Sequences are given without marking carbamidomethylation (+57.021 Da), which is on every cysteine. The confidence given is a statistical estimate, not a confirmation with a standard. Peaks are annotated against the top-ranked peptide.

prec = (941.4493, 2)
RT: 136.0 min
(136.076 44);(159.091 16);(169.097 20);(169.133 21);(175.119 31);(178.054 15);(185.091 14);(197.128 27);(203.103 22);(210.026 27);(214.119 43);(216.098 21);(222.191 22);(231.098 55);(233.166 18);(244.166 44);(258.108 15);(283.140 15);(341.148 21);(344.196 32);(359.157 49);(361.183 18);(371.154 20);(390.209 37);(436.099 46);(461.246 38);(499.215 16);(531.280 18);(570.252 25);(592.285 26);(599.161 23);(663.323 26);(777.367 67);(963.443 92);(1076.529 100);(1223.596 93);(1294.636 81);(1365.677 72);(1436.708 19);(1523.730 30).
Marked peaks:
175.119 y1 +R
390.209 y3 +SQ
461.246 y4 +A
592.285 y5 +M
663.323 y6 +A
777.367 y7 +N
963.443 y8 +W
1076.529 y9 +L
1223.596 y10 +F
1294.636 y11 +A
1365.677 y12 +A
1436.708 y13 +A
1523.730 y14 +S
231.098 b2 +TE
359.157 b3 +Q
341.148 b3-H2O
499.215 b5-H2O
570.252 b6-H2O
203.103 a2
214.119 int(AAA)
216.098 int(QS)
258.108 int(EQ)
159.091 Imm-W
Ranking:
1) TEQSAAAFLWNAMASQR	99%
PTMs: none; Calculated mass: 1880.8839 Da; Error: +0.1 ppm; Share of listed intensity explained: 70%; Protein: TRUD domain-containing protein (LtaPh_1112700, A0A640KAZ6); Organism: Leishmania tarentolae

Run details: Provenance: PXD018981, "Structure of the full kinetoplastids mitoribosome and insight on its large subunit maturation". Organisms in this study: Leishmania tarentolae and Trypanosoma cruzi cruzi. Peptides were generated by digestion with trypsin. The mass spectrometer was Q Exactive.